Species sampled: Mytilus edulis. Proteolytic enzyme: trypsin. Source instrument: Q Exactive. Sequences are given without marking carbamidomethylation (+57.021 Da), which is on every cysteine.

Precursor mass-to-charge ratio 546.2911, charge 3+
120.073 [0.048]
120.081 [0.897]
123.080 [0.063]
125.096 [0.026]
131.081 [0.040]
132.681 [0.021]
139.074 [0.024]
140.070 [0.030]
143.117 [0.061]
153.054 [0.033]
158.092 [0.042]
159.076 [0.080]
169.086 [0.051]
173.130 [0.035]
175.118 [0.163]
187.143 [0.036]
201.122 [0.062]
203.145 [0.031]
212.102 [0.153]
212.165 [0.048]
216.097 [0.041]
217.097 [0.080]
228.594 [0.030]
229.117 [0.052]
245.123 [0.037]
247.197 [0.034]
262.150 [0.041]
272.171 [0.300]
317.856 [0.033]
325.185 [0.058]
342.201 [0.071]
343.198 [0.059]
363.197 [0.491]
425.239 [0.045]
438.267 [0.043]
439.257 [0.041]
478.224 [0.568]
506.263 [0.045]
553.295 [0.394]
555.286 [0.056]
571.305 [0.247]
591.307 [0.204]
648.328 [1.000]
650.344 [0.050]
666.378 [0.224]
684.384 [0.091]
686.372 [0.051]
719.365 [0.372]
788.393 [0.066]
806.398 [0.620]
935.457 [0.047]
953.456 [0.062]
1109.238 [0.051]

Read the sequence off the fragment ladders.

The precursor is at m/z 546.2911, its charge is 3+, and its neutral mass is 1635.851 Da.

y-ion ladder, read starting at the C-terminus, from H2O plus a proton (19.018):
y1 175.118: +156.100 = R
y2 262.150: +87.032 = S
y3 363.197: +101.047 = T
y4 478.224: +115.027 = D
y5 591.307: +113.083 = L/I
y6 648.328: +57.021 = G
y7 719.365: +71.037 = A
y8 806.398: +87.033 = S
y9 953.456: +147.058 = F
From the final y ion to the whole peptide (MH+): 683.40 = a gap, not read here

b series, read from the N-terminus, beginning at a proton (1.007):
b 343.198: +342.191 = a gap, perhaps R + W
b 571.305: +228.107 = a gap, perhaps D + L/I, or E + V, or M + P
b 684.384: +113.079 = L/I

These singly charged ions give only part of the sequence: [gap 342.191][gap 228.107]LFSAGLDTSR. L = Leu or Ile.

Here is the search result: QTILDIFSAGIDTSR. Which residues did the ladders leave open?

- QTI: calculated 342.190, observed 342.191
- LD: calculated 228.111, observed 228.107
Calculated mass 1635.847 Da; observed 1635.851 Da.

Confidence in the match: confident
Matched peaks: {"120.081": "imm(F)", "131.081": "int. SA-28", "158.092": "y1-17", "159.076": "int. SA", "175.118": "y1", "201.122": "int. LD-28", "212.102": "b2-18", "216.097": "int. SAG", "229.117": "int. LD", "245.123": "y2-17", "262.150": "y2", "325.185": "b3-18", "342.201": "int. ILD", "343.198": "b3", "363.197": "y3", "438.267": "b4-18", "439.257": "b4-17", "478.224": "y4", "553.295": "b5-18", "571.305": "b5", "591.307": "y5", "648.328": "y6", "666.378": "b6-18", "684.384": "b6", "719.365": "y7", "788.393": "y8-18", "806.398": "y8", "935.457": "y9-18", "953.456": "y9"}